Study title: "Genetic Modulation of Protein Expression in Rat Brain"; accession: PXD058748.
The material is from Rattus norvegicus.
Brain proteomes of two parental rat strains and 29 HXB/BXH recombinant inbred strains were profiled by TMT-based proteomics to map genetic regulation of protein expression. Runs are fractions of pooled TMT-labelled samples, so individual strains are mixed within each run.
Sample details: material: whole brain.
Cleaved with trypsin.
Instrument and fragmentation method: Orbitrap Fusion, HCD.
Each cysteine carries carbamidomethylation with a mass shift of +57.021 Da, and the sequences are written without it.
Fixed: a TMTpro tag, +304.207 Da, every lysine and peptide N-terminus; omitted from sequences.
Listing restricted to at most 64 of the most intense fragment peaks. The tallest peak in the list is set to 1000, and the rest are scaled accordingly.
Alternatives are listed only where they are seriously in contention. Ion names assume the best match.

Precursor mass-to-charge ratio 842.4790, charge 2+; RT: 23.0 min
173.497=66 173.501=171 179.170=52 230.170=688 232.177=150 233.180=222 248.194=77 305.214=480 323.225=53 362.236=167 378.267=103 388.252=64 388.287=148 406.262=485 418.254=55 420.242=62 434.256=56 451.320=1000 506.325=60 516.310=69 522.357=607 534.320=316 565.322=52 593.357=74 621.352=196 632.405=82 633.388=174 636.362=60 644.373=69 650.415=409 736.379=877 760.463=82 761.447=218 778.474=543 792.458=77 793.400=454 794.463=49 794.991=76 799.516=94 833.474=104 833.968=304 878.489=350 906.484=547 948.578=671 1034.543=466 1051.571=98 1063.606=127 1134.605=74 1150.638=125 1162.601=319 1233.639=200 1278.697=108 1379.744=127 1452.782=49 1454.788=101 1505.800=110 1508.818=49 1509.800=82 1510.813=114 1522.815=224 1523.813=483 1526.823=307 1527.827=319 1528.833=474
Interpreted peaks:
  305.21 cleaved tag
  378.27 a1
  406.26 b1
  451.32 y1
  506.33 a2
  516.31 b2-H2O
  522.36 y2
  534.32 b2
  593.36 a3
  621.35 b3
  632.41 y3-H2O
  633.39 y3-NH3
  650.42 y3
  736.38 b4
  760.46 y4-H2O
  761.45 y4-NH3
  778.47 y4
  793.40 b5
  833.47 parent-H2O 2+
  833.97 parent-NH3 2+
  878.49 a6
  906.48 b6
  948.58 y6
  1034.54 b7
  1063.61 y7
  1134.61 a8
  1150.64 y8
  1162.60 b8
  1233.64 b9
  1278.70 y9
Call: TQSDGIQQAK
Estimated confidence: confident
Calculated mass: 1682.9448 Da; Mass error: -0.8 ppm; Explained intensity: 66%; Bonds covered: 9 of 9; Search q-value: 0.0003; Source protein: Protein cereblon (Crbn, Q56AP7); Order not fixed by the main ion series: none